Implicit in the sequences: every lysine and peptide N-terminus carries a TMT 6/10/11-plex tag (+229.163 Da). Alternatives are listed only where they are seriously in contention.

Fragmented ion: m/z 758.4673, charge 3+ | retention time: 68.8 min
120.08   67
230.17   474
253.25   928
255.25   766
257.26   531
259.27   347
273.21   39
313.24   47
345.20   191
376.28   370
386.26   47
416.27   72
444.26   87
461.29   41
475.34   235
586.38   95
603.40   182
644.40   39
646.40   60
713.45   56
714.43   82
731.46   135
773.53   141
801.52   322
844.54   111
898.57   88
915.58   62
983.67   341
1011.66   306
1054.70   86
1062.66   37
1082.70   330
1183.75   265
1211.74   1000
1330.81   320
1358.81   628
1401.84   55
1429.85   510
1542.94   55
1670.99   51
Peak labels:
120.08,imm. F
230.17,tag ion
345.20,b1
376.28,y1
416.27,a2
444.26,b2
475.34,y2
586.38,y3-NH3
603.40,y3
713.45,y4-H2O
714.43,y4-NH3
731.46,y4
773.53,a3
801.52,b3
844.54,y5
898.57,b4
915.58,y6
983.67,a5
1011.66,b5
1054.70,a6
1062.66,y7
1082.70,b6
1183.75,a7
1211.74,b7
1330.81,a8
1358.81,b8
1429.85,b9
1542.94,b10
1670.99,b11
Candidates: {"DVKPIAEFALQQVK": 0.99}
Chemical formula: C97[13C]12H180N21[15N]3O27; Intensity explained: 70%; Backbone bonds with an ion: 13 of 13; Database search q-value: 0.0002; From protein: protein disulfide-isomerase (KIW84_020884, A0A9D4Y8K6); Taxon: Pisum sativum; Stretches of unproven order: none

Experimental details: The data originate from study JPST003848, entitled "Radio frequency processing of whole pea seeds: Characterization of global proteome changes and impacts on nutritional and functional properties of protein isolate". The biological source of the sample is Lathyrus oleraceus subsp. oleraceus. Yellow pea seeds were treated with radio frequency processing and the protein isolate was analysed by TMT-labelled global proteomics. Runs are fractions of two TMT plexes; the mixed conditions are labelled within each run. Sample details: material: seed protein isolate. The peptides result from digestion with trypsin. Measurements were performed with Q Exactive as the instrument.